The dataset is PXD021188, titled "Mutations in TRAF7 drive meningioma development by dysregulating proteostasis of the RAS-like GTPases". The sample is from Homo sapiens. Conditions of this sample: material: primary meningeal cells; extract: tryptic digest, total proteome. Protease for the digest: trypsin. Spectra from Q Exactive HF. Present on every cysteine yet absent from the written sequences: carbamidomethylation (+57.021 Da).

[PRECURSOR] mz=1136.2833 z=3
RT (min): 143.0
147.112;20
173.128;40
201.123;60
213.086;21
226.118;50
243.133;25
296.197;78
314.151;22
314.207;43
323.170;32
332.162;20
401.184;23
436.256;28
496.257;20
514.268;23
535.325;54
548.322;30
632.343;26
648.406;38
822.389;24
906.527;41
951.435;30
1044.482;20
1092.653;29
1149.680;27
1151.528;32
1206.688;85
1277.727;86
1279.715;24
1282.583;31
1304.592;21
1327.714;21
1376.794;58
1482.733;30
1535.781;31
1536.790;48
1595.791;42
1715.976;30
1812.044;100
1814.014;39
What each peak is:
y17	1812.044
y12	1277.727
y11	1206.688
b3-H2O	296.197
b2	201.123
y13	1376.794
y4	535.325
internal PQ	226.118
b3	314.207
b14	1595.791
y17^2	906.527
a2	173.128
y5	648.406
internal PPQ	323.170
internal PLSHL	548.322
y9	1092.653
internal LPPQ	436.256
y10	1149.680
internal IE	243.133
b5-H2O	514.268
internal SIM-H2O	314.151
y1	147.112
internal SIM	332.162
Top hit: LSIMSIENCPLSHLPPQIVAGGPSFIIQFLK (0.90)
Modifications: only the fixed ones
Formula: C157H252N38O42S2
Theoretical neutral mass: 3405.8193 Da
Share of listed intensity explained: 69%
Bond coverage: 11 of 30
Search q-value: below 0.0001
Source protein: Leucine-rich repeat protein SHOC-2 (SHOC2, Q9UQ13)
Precursor neutral mass: 3405.828 Da
Residues whose order the peaks leave open: L1-S2, M4-L14, P15-I18, P23-I26, Q28-L30